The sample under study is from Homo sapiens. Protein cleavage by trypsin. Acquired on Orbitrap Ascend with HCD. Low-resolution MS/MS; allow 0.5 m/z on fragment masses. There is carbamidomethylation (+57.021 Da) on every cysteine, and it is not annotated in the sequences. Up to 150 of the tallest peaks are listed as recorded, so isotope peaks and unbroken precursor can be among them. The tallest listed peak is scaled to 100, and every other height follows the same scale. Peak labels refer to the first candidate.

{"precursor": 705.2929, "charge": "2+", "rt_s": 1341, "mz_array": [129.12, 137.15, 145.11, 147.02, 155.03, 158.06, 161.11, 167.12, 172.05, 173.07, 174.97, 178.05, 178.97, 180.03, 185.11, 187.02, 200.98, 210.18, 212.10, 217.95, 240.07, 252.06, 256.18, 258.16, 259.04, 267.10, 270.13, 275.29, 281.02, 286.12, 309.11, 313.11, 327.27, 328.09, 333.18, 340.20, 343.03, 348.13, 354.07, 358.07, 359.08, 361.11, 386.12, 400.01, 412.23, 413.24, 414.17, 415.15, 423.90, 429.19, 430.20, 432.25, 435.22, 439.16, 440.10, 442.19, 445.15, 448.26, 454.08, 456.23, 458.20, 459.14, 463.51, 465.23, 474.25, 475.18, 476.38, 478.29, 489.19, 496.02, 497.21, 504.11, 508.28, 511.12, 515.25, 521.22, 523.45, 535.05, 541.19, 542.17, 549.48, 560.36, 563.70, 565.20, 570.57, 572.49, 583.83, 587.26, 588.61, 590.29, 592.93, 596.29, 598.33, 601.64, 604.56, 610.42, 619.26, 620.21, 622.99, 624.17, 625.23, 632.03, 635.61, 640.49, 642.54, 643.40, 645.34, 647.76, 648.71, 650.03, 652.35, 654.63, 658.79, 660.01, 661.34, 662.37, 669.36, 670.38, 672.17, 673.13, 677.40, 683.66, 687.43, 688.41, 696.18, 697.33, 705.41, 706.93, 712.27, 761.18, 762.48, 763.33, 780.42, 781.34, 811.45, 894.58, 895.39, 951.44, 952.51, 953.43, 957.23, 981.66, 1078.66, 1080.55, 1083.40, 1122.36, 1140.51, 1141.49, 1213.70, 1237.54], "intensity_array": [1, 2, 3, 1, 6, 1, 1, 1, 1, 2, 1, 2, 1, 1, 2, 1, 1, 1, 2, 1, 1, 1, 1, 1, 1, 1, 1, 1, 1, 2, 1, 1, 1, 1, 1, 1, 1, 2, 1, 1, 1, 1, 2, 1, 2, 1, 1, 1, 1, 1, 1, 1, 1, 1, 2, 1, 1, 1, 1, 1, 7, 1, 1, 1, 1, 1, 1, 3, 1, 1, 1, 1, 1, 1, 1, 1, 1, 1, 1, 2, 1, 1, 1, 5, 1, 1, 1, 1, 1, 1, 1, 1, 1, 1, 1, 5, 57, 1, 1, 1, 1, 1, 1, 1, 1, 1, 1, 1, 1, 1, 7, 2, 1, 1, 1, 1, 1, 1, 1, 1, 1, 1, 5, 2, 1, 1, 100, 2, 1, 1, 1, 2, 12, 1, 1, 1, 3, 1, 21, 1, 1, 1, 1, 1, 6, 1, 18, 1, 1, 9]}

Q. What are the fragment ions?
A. y(1) (185.11); y(2) (348.13); y(3) (508.28); y(4) (565.20); y(5) (652.35); y(6) (780.42); y(7) (895.39); y(8) (952.51); y(9) (1083.40); y(9)²⁺ (542.17); y(10) (1140.51); y(11) (1237.54); y(11)²⁺ (619.26); b(2) (173.07); b(5) (458.20); y(6)-H2O (762.48); y(6)-NH3 (763.33); y(11)-H2O²⁺ (610.42); b(2)-H2O (155.03); a(2) (145.11); a(5) (430.20); b(5) 13C (459.14); y(6) 13C (781.34); y(8) 13C (953.43); y(10) 13C (1141.49)

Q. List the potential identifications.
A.
1. TAPGMGDQSGCYR[+10.0083]: 99%

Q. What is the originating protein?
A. RNA-binding protein 4B (RBM4B, Q9BQ04), residues 152 to 164 (shared; other genes: 1).